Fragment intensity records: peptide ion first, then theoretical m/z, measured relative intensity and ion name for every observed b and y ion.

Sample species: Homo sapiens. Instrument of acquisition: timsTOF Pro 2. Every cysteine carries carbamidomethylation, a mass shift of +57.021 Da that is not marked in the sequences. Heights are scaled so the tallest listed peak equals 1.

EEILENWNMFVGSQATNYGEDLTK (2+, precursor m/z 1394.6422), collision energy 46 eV
485.261 = 0.70 (b4)
614.303 = 1.00 (b5)
728.346 = 0.89 (b6)
1326.617 = 0.81 (y12)
1405.646 = 0.36 (b11)
1629.776 = 0.79 (y15)

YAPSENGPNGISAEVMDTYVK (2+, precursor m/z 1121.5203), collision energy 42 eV
409.245 = 0.14 (y3)
548.235 = 1.00 (b5)
756.360 = 0.76 (y6)
987.417 = 0.36 (b10)
1055.508 = 0.14 (y9)
1100.501 = 0.36 (b11)
1255.624 = 0.43 (y11)
1387.612 = 0.62 (b14)

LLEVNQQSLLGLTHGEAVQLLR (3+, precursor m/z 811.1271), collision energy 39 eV
356.218 = 1.00 (b3)
455.286 = 0.40 (b4)
562.315 = 0.95 (y10 2+)
647.367 = 0.94 (y12 2+)
699.451 = 0.30 (y6)
703.909 = 0.41 (y13 2+)
803.967 = 0.35 (y15 2+)
885.515 = 0.21 (y8)
932.026 = 0.07 (y17 2+)
989.047 = 0.43 (y18 2+)
1022.574 = 0.61 (y9)
1038.582 = 0.61 (y19 2+)
1103.103 = 0.59 (y20 2+)
1123.622 = 0.35 (y10)
1293.727 = 0.32 (y12)